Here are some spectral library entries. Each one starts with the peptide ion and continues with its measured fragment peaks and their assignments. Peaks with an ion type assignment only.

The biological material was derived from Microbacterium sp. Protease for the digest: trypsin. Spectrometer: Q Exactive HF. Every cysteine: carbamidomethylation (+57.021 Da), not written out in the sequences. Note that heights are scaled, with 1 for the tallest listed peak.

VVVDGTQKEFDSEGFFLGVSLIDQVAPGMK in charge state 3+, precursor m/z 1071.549
244.093 (0.03) "internal DQ"
274.103 (0.03) "internal DGT"
278.153 (0.08) "y2"
335.175 (0.05) "y3"
414.207 (0.03) "y8-H2O++"
432.227 (1.00) "y4"
503.267 (0.29) "y5"
602.338 (0.03) "y6"
845.416 (0.21) "y8"
956.519 (0.03) "b9"
958.502 (0.23) "y9"
1103.560 (0.03) "b10"
1158.618 (0.25) "y11"
1218.592 (0.04) "b11"
1257.667 (0.03) "y12"
1314.707 (0.20) "y13"
1427.796 (0.05) "y14"
1491.692 (0.04) "b14"
1638.757 (0.03) "b15"
Match confidence: almost certain, 99%

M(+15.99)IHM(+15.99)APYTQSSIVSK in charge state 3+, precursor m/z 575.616
129.102 (0.54) "y1-H2O"
136.076 (0.43) "immonium Y"
147.113 (0.39) "y1"
216.134 (0.12) "y2-H2O"
230.112 (0.12) "internal TQ"
233.129 (0.53) "a2"
234.145 (0.68) "y2"
270.146 (0.10) "internal SSI-H2O"
288.156 (0.19) "internal SSI"
333.214 (0.48) "y3"
398.185 (0.11) "b3"
545.221 (0.16) "b4"
552.257 (0.16) "b5-CH4SO"
616.257 (1.00) "b5"
620.360 (0.68) "y6"
731.393 (0.11) "y7-NH3"
748.423 (0.28) "y7"
849.466 (0.34) "y8"
876.377 (0.17) "b7"
Match confidence: almost certain, 99%

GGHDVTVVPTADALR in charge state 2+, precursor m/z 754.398
110.072 (0.59) "immonium H"
175.119 (0.18) "y1"
234.097 (0.19) "b3-H2O"
367.135 (0.67) "b4"
466.208 (0.28) "b5"
743.405 (0.73) "y7"
842.474 (0.32) "y8"
941.544 (0.18) "y9"
1042.576 (1.00) "y10"
1256.690 (0.55) "y12"
Match confidence: almost certain, 99%

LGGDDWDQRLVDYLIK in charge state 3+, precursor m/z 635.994
136.076 (0.59) "immonium Y"
143.118 (0.31) "a2"
147.113 (1.00) "y1"
159.092 (0.15) "immonium W"
171.113 (0.57) "b2"
228.135 (0.13) "b3"
230.078 (0.04) "internal GGD"
242.187 (0.10) "y2-H2O"
249.160 (0.05) "internal YL-CO"
251.102 (0.05) "internal DY-CO"
260.197 (0.63) "y2"
277.154 (0.06) "internal YL"
279.097 (0.10) "internal DY"
343.161 (0.04) "b4"
345.103 (0.05) "internal GGDD"
373.282 (0.13) "y3"
392.184 (0.03) "internal DYL"
536.345 (0.44) "y4"
651.368 (0.10) "y5"
896.940 (0.04) "y15++"
1533.690 (0.17) "b13"
1534.693 (0.27) "b13 M+1"
1646.787 (0.04) "b14"
1647.783 (0.06) "b14 M+1"
Match confidence: almost certain, 99%